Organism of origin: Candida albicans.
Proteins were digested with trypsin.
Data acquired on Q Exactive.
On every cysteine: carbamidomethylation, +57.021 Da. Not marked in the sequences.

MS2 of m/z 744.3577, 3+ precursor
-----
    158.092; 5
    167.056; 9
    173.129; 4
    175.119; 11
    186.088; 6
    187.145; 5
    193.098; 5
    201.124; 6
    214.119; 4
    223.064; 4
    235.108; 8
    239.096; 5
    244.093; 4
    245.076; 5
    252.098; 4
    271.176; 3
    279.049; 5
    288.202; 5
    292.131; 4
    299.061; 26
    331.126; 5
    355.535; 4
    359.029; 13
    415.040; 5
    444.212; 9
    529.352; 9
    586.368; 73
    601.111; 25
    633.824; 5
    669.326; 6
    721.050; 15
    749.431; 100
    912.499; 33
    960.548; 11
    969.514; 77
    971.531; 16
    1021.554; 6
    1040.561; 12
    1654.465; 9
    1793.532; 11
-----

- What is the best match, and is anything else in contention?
  ISENLEFDENAGYYGQLLR, probability 99%

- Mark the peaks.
  175.119 is y1, 288.202 is y2, 529.352 is y4, 586.368 is y5, 749.431 is y6, 912.499 is y7, 969.514 is y8, 1040.561 is y9, 201.124 is b2, 444.212 is b4, 158.092 is y1-NH3, 271.176 is y2-NH3, 173.129 is a2, 186.088 is NA internal, 244.093 is EN internal, 245.076 is DE internal, 292.131 is AGY internal, 331.126 is SEN internal

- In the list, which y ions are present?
  y1, y2, y4, y5, y6, y7, y8 and y9.

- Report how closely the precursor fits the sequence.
  That is an error of -1.3 ppm, since the calculated m/z is 744.3587.

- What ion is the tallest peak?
  Ion y6 is the peak at m/z 749.431: the last 6 residues (YGQLLR), charge 1+.